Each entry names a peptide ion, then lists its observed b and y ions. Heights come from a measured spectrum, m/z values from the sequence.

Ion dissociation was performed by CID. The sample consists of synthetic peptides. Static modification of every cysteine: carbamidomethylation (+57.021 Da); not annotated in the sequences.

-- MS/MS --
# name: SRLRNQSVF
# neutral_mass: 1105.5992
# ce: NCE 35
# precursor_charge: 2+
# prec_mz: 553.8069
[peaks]
<166.086, 9> (y1)
<244.140, 3> (b2)
<265.155, 3> (y2)
<314.188, 7> (b5^2)
<352.187, 1> (y3)
<357.224, 3> (b3)
<375.698, 3> (y6^2)
<378.217, 8> (b6^2)
<421.733, 19> (b7^2)
<471.267, 73> (b8^2)
<480.245, 100> (y4)
<510.291, 4> (y8^2)
<513.326, 7> (b4)
<627.369, 2> (b5)
<750.389, 3> (y6)
<863.473, 10> (y7)
<941.528, 14> (b8)

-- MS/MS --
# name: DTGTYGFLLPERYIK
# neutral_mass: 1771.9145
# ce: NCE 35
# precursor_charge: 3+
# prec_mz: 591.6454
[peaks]
<217.082, 7> (b2)
<375.151, 2> (b4)
<403.232, 2> (y6^2)
<459.774, 2> (y7^2)
<516.316, 1> (y8^2)
<538.214, 1> (b5)
<579.361, 23> (y4)
<618.361, 8> (y10^2)
<699.893, 22> (y11^2)
<750.417, 8> (y12^2)
<778.927, 100> (y13^2)

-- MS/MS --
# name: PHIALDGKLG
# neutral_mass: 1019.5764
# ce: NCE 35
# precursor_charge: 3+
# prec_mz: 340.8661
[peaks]
<210.124, 21> (b4^2)
<235.119, 13> (b2)
<245.137, 31> (y5^2)
<266.666, 31> (b5^2)
<301.679, 48> (y6^2)
<317.218, 2> (y3)
<324.179, 57> (b6^2)
<348.203, 8> (b3)
<374.240, 40> (y4)
<393.740, 3> (y8^2)
<419.240, 100> (b4)
<473.279, 3> (b9^2)
<489.267, 97> (y5)
<532.324, 15> (b5)
<602.351, 11> (y6)

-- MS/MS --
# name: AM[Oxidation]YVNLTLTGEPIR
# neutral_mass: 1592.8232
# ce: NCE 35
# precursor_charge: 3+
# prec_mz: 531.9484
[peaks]
<219.080, 82> (b2)
<382.143, 55> (b3)
<385.256, 45> (y3)
<393.229, 9> (y7^2)
<481.212, 100> (b4)
<500.295, 18> (y9^2)
<514.298, 82> (y4)
<571.320, 45> (y5)
<595.254, 55> (b5)
<672.367, 36> (y6)
<688.383, 18> (y12^2)
<708.339, 45> (b6)
<809.386, 18> (b7)

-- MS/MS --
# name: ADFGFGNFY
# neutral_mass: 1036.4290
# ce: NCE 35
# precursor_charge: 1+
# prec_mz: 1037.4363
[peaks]
<443.193, 1> (y3)
<500.214, 2> (y4)
<538.230, 9> (b5)
<595.251, 4> (b6)
<647.282, 9> (y5)
<704.304, 11> (y6)
<709.294, 18> (b7)
<851.372, 26> (y7)
<856.362, 100> (b8)

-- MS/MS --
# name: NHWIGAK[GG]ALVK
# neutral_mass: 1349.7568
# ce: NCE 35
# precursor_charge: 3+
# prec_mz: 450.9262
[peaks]
<147.113, 31> (y1)
<246.181, 42> (y2)
<252.109, 29> (b2)
<276.140, 3> (b4^2)
<304.651, 6> (b5^2)
<336.724, 31> (y5^2)
<340.169, 6> (b6^2)
<359.265, 24> (y3)
<372.242, 32> (y6^2)
<400.753, 42> (y7^2)
<430.302, 73> (y4)
<438.188, 27> (b3)
<457.295, 3> (y8^2)
<461.238, 10> (b7^2)
<496.757, 8> (b8^2)
<550.335, 24> (y9^2)
<551.273, 61> (b4)
<553.299, 29> (b9^2)
<602.833, 100> (b10^2)
<608.294, 26> (b5)
<618.864, 64> (y10^2)
<672.440, 29> (y5)
<679.331, 60> (b6)
<743.477, 13> (y6)
<800.499, 19> (y7)
<921.469, 3> (b7)

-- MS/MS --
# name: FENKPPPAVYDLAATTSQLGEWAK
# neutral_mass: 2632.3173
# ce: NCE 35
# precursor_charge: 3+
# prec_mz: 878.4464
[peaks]
<391.161, 3> (b3)
<404.229, 29> (y3)
<405.711, 7> (b7^2)
<459.738, 2> (y8^2)
<490.764, 2> (b9^2)
<519.256, 14> (b4)
<533.272, 31> (y4)
<560.785, 3> (y10^2)
<572.295, 3> (b10^2)
<590.293, 70> (y5)
<596.304, 2> (y11^2)
<616.309, 8> (b5)
<629.809, 7> (b11^2)
<686.351, 9> (b12^2)
<688.364, 3> (y13^2)
<703.377, 45> (y6)
<713.362, 10> (b6)
<721.869, 23> (b13^2)
<745.878, 20> (y14^2)
<757.388, 28> (b14^2)
<807.912, 21> (b15^2)
<810.414, 7> (b7)
<827.410, 3> (y15^2)
<831.436, 23> (y7)
<858.436, 34> (b16^2)
<901.952, 8> (b17^2)
<918.468, 61> (y8)
<965.981, 45> (b18^2)
<980.520, 4> (b9)
<1009.515, 9> (y19^2)
<1019.516, 33> (y9)
<1022.523, 68> (b19^2)
<1051.034, 62> (b20^2)
<1058.042, 9> (y20^2)
<1115.555, 100> (b21^2)
<1120.563, 32> (y10)
<1122.089, 19> (y21^2)
<1143.583, 4> (b10)
<1179.110, 2> (y22^2)
<1191.600, 25> (y11)
<1208.595, 52> (b22^2)
<1244.113, 100> (b23^2)
<1258.610, 2> (b11)
<1262.638, 6> (y12)
<1371.694, 3> (b12)
<1375.722, 3> (y13)
<1442.731, 4> (b13)
<1513.769, 3> (b14)

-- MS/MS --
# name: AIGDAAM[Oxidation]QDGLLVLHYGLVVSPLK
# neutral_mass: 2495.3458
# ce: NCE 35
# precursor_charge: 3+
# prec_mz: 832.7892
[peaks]
<357.177, 6> (b4)
<428.214, 4> (b5)
<444.282, 7> (y4)
<499.251, 3> (b6)
<543.350, 3> (y5)
<556.827, 5> (y10^2)
<613.369, 7> (y11^2)
<642.419, 4> (y6)
<646.286, 2> (b7)
<662.903, 12> (y12^2)
<719.445, 9> (y13^2)
<755.503, 4> (y7)
<761.390, 3> (b15^2)
<774.345, 2> (b8)
<775.987, 4> (y14^2)
<804.498, 19> (y15^2)
<812.524, 25> (y8)
<862.011, 22> (y16^2)
<871.433, 2> (b17^2)
<889.372, 3> (b9)
<926.041, 29> (y17^2)
<927.975, 3> (b18^2)
<946.393, 2> (b10)
<975.587, 11> (y9)
<977.509, 4> (b19^2)
<999.558, 59> (y18^2)
<1027.043, 4> (b20^2)
<1035.077, 67> (y19^2)
<1059.478, 3> (b11)
<1070.559, 45> (b21^2)
<1112.646, 9> (y10)
<1119.085, 2> (b22^2)
<1128.109, 12> (y21^2)
<1156.620, 100> (y22^2)
<1172.562, 3> (b12)
<1175.627, 2> (b23^2)
<1225.730, 6> (y11)
<1271.630, 2> (b13)
<1324.799, 3> (y12)
<1384.714, 1> (b14)
<1437.883, 2> (y13)
<1607.988, 2> (y15)

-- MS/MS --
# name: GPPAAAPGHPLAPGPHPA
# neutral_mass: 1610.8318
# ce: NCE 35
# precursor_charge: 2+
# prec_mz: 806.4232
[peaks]
<323.171, 4> (b4)
<394.208, 8> (b5)
<465.246, 35> (b6)
<562.298, 2> (b7)
<574.304, 12> (y12^2)
<575.294, 37> (y6)
<609.823, 11> (y13^2)
<619.320, 3> (b8)
<645.341, 8> (y14^2)
<646.331, 14> (y7)
<713.373, 53> (b16^2)
<729.386, 11> (y16^2)
<756.379, 31> (b9)
<759.415, 8> (y8)
<761.899, 7> (b17^2)
<777.912, 9> (y17^2)
<856.468, 35> (y9)
<966.516, 7> (b11)
<993.526, 5> (y10)
<1037.553, 31> (b12)
<1050.548, 5> (y11)
<1134.605, 1> (b13)
<1147.601, 100> (y12)
<1191.627, 1> (b14)
<1218.638, 13> (y13)
<1289.675, 8> (y14)
<1360.712, 4> (y15)
<1425.739, 3> (b16)
<1457.765, 6> (y16)

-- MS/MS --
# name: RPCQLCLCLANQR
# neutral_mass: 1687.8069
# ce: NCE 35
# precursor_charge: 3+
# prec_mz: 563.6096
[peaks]
<254.161, 3> (b2)
<301.174, 2> (y5^2)
<303.178, 6> (y2)
<328.171, 2> (b5^2)
<381.190, 9> (y6^2)
<408.186, 14> (b6^2)
<417.220, 28> (y3)
<437.732, 8> (y7^2)
<464.728, 21> (b7^2)
<488.258, 42> (y4)
<517.747, 5> (y8^2)
<542.250, 6> (b4)
<544.744, 50> (b8^2)
<574.289, 1> (y9^2)
<601.342, 100> (y5)
<636.804, 50> (b10^2)
<638.318, 9> (y10^2)
<655.334, 4> (b5)
<693.826, 10> (b11^2)
<718.334, 3> (y11^2)
<757.855, 7> (b12^2)
<761.372, 19> (y6)
<815.365, 7> (b6)
<874.456, 7> (y7)
<928.449, 7> (b7)
<1034.487, 2> (y8)
<1088.480, 3> (b8)

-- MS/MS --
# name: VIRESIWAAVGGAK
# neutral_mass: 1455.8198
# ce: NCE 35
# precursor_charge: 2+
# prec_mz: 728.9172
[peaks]
<213.160, 2> (b2)
<218.150, 3> (y2)
<275.171, 11> (y3)
<332.193, 60> (y4)
<369.261, 11> (b3)
<431.261, 39> (y5)
<436.753, 2> (y9^2)
<442.753, 21> (b7^2)
<478.272, 10> (b8^2)
<498.303, 9> (b4)
<502.298, 36> (y6)
<513.790, 22> (b9^2)
<544.790, 2> (y11^2)
<563.324, 15> (b10^2)
<573.336, 34> (y7)
<585.336, 13> (b5)
<591.835, 5> (b11^2)
<620.346, 13> (b12^2)
<622.841, 14> (y12^2)
<655.864, 9> (b13^2)
<679.383, 9> (y13^2)
<698.420, 40> (b6)
<759.415, 38> (y8)
<872.499, 11> (y9)
<884.499, 43> (b7)
<955.536, 61> (b8)
<959.531, 17> (y10)
<1026.573, 100> (b9)
<1088.573, 26> (y11)
<1125.641, 93> (b10)
<1182.663, 34> (b11)
<1239.684, 28> (b12)
<1244.675, 6> (y12)
<1310.722, 59> (b13)

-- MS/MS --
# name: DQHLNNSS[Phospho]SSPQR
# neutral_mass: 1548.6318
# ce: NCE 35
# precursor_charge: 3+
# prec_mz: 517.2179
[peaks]
<200.619, 11> (y3^2)
<400.230, 100> (y3)
<405.180, 33> (b7^2)
<414.666, 22> (y7^2)
<471.687, 22> (y8^2)
<487.262, 33> (y4)
<488.680, 11> (b8^2)
<494.236, 11> (b4)
<574.294, 44> (y5)
<575.712, 22> (b10^2)
<585.251, 11> (y10^2)
<608.279, 11> (b5)
<653.780, 11> (y11^2)
<688.267, 11> (b12^2)
<722.322, 11> (b6)
<741.293, 22> (y6)

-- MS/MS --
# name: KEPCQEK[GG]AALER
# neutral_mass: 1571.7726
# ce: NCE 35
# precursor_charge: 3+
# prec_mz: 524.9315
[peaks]
<175.119, 3> (y1)
<258.145, 6> (b2)
<304.162, 6> (y2)
<355.198, 1> (b3)
<386.668, 3> (b6^2)
<401.233, 12> (y6^2)
<417.246, 17> (y3)
<465.754, 4> (y7^2)
<488.283, 33> (y4)
<507.737, 18> (b7^2)
<515.228, 7> (b4)
<543.256, 10> (b8^2)
<559.320, 43> (y5)
<578.774, 5> (b9^2)
<609.798, 3> (y9^2)
<635.316, 4> (b10^2)
<643.287, 7> (b5)
<658.325, 100> (y10^2)
<699.838, 3> (b11^2)
<722.846, 5> (y11^2)
<772.329, 9> (b6)
<801.458, 5> (y6)
<930.500, 1> (y7)

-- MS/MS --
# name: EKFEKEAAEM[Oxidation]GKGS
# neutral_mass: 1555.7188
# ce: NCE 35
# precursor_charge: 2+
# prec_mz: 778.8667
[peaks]
<258.145, 5> (b2)
<291.166, 4> (y3)
<348.188, 13> (y4)
<405.213, 19> (b3)
<495.223, 28> (y5)
<512.242, 2> (y10^2)
<534.256, 19> (b4)
<605.276, 5> (b10^2)
<624.266, 19> (y6)
<633.787, 7> (b11^2)
<650.298, 33> (y12^2)
<662.351, 22> (b5)
<695.303, 38> (y7)
<697.835, 100> (b12^2)
<714.345, 46> (y13^2)
<726.345, 51> (b13^2)
<766.340, 22> (y8)
<791.393, 8> (b6)
<862.430, 26> (b7)
<895.383, 35> (y9)
<933.468, 24> (b8)
<1023.478, 36> (y10)
<1062.510, 42> (b9)
<1152.520, 20> (y11)
<1209.546, 15> (b10)
<1266.567, 6> (b11)
<1299.589, 26> (y12)